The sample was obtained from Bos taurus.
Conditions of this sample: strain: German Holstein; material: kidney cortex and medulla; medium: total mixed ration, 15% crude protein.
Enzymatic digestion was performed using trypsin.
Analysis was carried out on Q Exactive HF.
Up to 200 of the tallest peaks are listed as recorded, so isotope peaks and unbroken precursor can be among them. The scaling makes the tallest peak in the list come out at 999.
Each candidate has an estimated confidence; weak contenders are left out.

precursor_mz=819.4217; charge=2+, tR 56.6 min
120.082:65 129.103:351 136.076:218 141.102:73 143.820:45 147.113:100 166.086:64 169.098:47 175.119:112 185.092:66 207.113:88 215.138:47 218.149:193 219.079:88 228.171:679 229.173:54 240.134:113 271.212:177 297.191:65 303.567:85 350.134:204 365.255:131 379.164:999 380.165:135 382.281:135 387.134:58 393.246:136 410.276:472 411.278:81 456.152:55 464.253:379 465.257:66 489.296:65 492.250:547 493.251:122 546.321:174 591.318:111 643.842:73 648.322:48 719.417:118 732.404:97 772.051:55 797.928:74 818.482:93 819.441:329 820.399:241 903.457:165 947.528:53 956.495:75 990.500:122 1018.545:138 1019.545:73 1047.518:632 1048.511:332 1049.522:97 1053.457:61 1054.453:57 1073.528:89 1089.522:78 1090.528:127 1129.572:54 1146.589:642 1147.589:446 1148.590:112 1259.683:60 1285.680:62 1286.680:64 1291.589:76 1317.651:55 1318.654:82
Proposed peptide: KVC(triox)IVGSGNWGSAIAK (strong, 85%)
PTMs: trioxidation on C3; Chemical formula: C70H116N20O23S; Theoretical neutral mass: 1636.8243 Da; Matched intensity: 55%; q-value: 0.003; Protein: Glycerol-3-phosphate dehydrogenase [NAD(+)], cytoplasmic (GPD1, Q5EA88); Protein positions: 5-20; Organism: Bos taurus
Annotation: y1-H2O = 129.103, y1 = 147.113, y2 = 218.149, b2 = 228.171, b2 isotope = 229.173, b3 = 379.164, b3 isotope = 380.165, a4 = 464.253, a4 isotope = 465.257, y5 = 489.296, b4 = 492.250, b4 isotope = 493.251, y6 = 546.321, b5 = 591.318, y7 = 732.404, y9 = 903.457, y10 = 990.500, y11 = 1047.518, y12-NH3 = 1129.572, y12 = 1146.589, y12 isotope = 1147.589, y12 2nd isotope = 1148.590, y13 = 1259.683